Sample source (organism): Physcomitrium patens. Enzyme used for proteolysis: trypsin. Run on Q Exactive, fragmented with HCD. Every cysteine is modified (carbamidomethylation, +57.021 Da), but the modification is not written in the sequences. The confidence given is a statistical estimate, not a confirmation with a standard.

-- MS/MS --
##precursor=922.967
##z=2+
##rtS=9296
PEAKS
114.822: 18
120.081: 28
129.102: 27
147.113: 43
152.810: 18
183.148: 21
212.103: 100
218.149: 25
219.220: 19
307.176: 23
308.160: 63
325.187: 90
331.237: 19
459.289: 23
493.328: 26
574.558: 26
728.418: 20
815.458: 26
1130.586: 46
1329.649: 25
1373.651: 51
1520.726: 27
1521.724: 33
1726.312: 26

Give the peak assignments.
212.103: b2
325.187: b3
308.160: b3-NH3
1373.651: y11
1130.586: y9
147.113: y1
1521.724: y12 isotope
120.081: immonium F
129.102: y1-H2O
1520.726: y12
815.458: y7
218.149: y2
459.289: y4
307.176: b3-H2O
331.237: y3

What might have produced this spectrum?
* NPLFNEWEVQEQLAK 99%

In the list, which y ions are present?
y1, y2, y3, y4, y7, y9, y11 and y12.

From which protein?
Alpha-MPP (LOC112290603, A9RZ38), residues 190 to 204 (shared; other genes: 2).

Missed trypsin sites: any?
No, none.